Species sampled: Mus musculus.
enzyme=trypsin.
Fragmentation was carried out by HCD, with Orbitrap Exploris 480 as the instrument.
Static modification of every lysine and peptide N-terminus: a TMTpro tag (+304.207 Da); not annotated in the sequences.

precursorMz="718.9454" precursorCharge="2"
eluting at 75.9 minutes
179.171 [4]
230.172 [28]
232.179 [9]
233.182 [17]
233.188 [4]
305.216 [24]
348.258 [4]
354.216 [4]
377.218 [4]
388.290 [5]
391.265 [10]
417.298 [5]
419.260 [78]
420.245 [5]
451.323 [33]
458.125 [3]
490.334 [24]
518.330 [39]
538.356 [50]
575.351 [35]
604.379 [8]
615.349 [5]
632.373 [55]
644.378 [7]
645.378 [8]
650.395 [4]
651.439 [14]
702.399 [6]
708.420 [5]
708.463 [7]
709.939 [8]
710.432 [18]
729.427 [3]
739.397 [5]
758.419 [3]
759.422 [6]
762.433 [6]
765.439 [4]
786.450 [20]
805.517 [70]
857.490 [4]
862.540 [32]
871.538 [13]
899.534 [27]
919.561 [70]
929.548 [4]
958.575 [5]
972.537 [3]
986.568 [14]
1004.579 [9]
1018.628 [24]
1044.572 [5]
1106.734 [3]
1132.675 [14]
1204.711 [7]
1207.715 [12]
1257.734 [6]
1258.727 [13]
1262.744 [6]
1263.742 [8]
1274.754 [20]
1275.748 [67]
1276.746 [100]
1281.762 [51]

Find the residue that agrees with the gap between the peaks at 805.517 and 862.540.
For a gap of 57.023, the match is glycine (G), with residue mass 57.021.

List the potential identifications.
NVGGPGLSK (99%)

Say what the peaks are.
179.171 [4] [?]
230.172 [28] [?]
232.179 [9] [?]
233.182 [17] [?]
233.188 [4] [?]
305.216 [24] [whole tag]
348.258 [4] [?]
354.216 [4] [?]
377.218 [4] [?]
388.290 [5] [?]
391.265 [10] [a1]
417.298 [5] [?]
419.260 [78] [b1]
420.245 [5] [?]
451.323 [33] [y1]
458.125 [3] [?]
490.334 [24] [a2]
518.330 [39] [b2]
538.356 [50] [y2]
575.351 [35] [b3]
604.379 [8] [a4]
615.349 [5] [b4-NH3]
632.373 [55] [b4]
644.378 [7] [?]
645.378 [8] [?]
650.395 [4] [?]
651.439 [14] [y3]
702.399 [6] [?]
708.420 [5] [?]
708.463 [7] [y4]
709.939 [8] [parent-H2O++]
710.432 [18] [parent-NH3++]
729.427 [3] [b5]
739.397 [5] [?]
758.419 [3] [?]
759.422 [6] [?]
762.433 [6] [?]
765.439 [4] [?]
786.450 [20] [b6]
805.517 [70] [y5]
857.490 [4] [?]
862.540 [32] [y6]
871.538 [13] [a7]
899.534 [27] [b7]
919.561 [70] [y7]
929.548 [4] [?]
958.575 [5] [a8]
972.537 [3] [?]
986.568 [14] [b8]
1004.579 [9] [?]
1018.628 [24] [y8]
1044.572 [5] [?]
1106.734 [3] [?]
1132.675 [14] [?]
1204.711 [7] [?]
1207.715 [12] [?]
1257.734 [6] [?]
1258.727 [13] [?]
1262.744 [6] [?]
1263.742 [8] [?]
1274.754 [20] [?]
1275.748 [67] [?]
1276.746 [100] [?]
1281.762 [51] [?]

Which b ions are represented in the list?
b1, b2, b3, b4, b5, b6, b7 and b8.

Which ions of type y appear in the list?
y1, y2, y3, y4, y5, y6, y7 and y8.